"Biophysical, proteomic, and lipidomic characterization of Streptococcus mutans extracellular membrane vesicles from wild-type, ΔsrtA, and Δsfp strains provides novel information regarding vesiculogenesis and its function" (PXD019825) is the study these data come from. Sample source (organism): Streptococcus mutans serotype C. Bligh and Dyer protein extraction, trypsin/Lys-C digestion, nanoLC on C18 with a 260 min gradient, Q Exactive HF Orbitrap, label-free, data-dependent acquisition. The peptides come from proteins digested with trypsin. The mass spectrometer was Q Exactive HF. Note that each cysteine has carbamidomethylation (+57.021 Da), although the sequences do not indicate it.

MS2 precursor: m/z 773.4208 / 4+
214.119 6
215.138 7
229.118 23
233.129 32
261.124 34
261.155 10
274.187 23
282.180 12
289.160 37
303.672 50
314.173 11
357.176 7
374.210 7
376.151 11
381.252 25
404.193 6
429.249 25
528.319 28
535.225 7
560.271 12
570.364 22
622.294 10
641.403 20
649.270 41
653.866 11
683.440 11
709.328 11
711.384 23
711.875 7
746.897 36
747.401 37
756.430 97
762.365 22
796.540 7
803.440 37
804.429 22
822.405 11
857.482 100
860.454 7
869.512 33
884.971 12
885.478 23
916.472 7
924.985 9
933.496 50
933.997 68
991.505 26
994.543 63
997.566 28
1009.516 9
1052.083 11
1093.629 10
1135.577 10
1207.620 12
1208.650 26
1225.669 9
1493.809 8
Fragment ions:
214.119 internal-VN
229.118 internal-ID
233.129 internal-PY-CO
261.124 internal-PY
274.187 y2
282.180 internal-PIA
357.176 internal-DIQ
374.210 internal-PYL
376.151 internal-DPY
381.252 internal-PIAV
429.249 b4
528.319 b5
560.271 internal-PYLAD
641.403 b6
653.866 y11++
711.384 y12++
746.897 y13++
747.401 y13++ isotope
756.430 b7
803.440 y14++
857.482 y7
869.512 b8
884.971 y15++
885.478 y15++ isotope
924.985 y16-NH3++
933.496 y16++
933.997 y16++ isotope
994.543 y8
997.566 b9
1208.650 b11-NH3
Putative peptide: FPIAVIDIQIDPYLADVNVHPTKQEVR
Chance of being right: 99%
Other contenders: n/a
Modifications: none
Explained intensity: 70%
Bond coverage: 15 of 26
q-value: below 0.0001
Protein match: DNA mismatch repair protein MutL (mutL, Q8DRX0)
Residues: 281-307
Species: Streptococcus mutans
Order taken from the database: F1-A4, I10-D11, V17-V19, P21-E25, V26-R27